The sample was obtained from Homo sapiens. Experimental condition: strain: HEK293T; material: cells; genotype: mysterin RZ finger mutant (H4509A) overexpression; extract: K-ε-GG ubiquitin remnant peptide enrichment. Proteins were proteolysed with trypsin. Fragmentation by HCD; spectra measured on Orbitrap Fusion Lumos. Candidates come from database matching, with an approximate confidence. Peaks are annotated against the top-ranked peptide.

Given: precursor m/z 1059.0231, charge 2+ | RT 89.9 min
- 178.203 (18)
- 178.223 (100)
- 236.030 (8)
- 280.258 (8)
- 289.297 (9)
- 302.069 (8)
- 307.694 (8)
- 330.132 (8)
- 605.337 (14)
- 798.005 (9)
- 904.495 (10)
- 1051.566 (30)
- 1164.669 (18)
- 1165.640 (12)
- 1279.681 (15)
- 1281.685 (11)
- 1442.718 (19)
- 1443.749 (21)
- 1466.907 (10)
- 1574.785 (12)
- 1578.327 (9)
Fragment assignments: 605.337 [y_5], 904.495 [y_7], 1051.566 [y_8], 1164.669 [y_9], 1279.681 [y_10], 1442.718 [y_11]
Candidate: ITAEEMYDIFGK[GG]YGPIR [0.90]
Mods: a diglycine remnant of ubiquitin on K12; Bond coverage: 6 of 16; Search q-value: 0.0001; From protein: Splicing factor 3B subunit 6 (SF3B6, Q9Y3B4); Location: 30-46; Observed mass: 2116.032 Da; Order not fixed by the main ion series: I1-M6, G11-K12, Y13-R17